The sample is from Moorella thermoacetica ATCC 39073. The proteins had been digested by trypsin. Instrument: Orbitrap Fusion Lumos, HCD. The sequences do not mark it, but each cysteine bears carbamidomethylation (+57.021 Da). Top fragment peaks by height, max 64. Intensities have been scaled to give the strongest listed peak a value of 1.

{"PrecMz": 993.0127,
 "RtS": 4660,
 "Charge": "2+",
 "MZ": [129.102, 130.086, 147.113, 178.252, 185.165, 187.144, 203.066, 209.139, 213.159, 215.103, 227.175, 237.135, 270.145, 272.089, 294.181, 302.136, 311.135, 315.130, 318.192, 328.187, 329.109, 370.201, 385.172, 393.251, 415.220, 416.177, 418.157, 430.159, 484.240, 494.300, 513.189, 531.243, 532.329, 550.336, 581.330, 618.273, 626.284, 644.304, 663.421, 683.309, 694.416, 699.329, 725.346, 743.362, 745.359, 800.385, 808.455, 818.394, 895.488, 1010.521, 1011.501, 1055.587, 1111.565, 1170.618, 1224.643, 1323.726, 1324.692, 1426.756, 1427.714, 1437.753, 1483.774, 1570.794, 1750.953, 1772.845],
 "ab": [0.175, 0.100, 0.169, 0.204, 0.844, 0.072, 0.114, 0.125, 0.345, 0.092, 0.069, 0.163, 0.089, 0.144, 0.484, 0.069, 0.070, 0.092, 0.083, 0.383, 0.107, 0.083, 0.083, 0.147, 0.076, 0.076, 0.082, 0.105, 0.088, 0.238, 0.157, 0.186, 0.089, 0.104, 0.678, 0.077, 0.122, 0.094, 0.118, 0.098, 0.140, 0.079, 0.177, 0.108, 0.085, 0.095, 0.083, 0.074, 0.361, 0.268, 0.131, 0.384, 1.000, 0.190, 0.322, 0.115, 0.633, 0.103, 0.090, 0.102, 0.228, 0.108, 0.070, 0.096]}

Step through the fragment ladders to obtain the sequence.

Precursor: m/z 993.0127; charge: 2+; neutral mass: 1984.011 Da.

y series | from C-terminus | start H2O + H+ (19.018):
y1 147.113: +128.095 = K
y2 294.181: +147.068 = F
y3 393.251: +99.070 = V
y4 494.300: +101.049 = T
y5 581.330: +87.030 = S
y6 694.416: +113.086 = L/I
y7 808.455: +114.039 = N
y8 895.488: +87.033 = S
y9 1010.521: +115.033 = D
y10 1111.565: +101.044 = T
y11 1224.643: +113.078 = L/I
y13 1426.756: +202.113 = tentatively T + T
y14 1483.774: +57.018 = G
y15 1570.794: +87.020 = S
y17 1772.845: +202.051 = maybe D + S; order not shown
Spacing between the final y ion and MH+: 212.17 = a gap, not read here

b series, read from the N-terminus, beginning at a proton (1.007):
b2 213.159: +212.152 = maybe L/I + V; order not shown
b3 328.187: +115.028 = D
b4 415.220: +87.033 = S

Partial sequence: <gap 212.152>DSSG<gap 202.113>LTDSNLSTVFK. L is written for L/I.

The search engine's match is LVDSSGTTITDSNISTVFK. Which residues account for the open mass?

212.152: LV, 212.152 by calculation
202.113: TT, 202.095 by calculation
Total: 1984.000 Da calculated, 1984.011 Da from the precursor.

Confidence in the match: confident, 99%
Peaks accounted for: y1-H2O (129.10), y1-NH3 (130.09), y1 (147.11), a2 (185.17), DS internal (203.07), b2 (213.16), VD internal (215.10), y2 (294.18), VDS internal (302.14), b3 (328.19), y3 (393.25), b4 (415.22), TDSN internal (418.16), b5-H2O (484.24), y4 (494.30), y5 (581.33), y6 (694.42), b8-H2O (743.36), y7 (808.46), y8 (895.49), y9 (1010.52), y10 (1111.57), y11 (1224.64), y13 (1426.76), y14 (1483.77), y15 (1570.79), y17 (1772.85)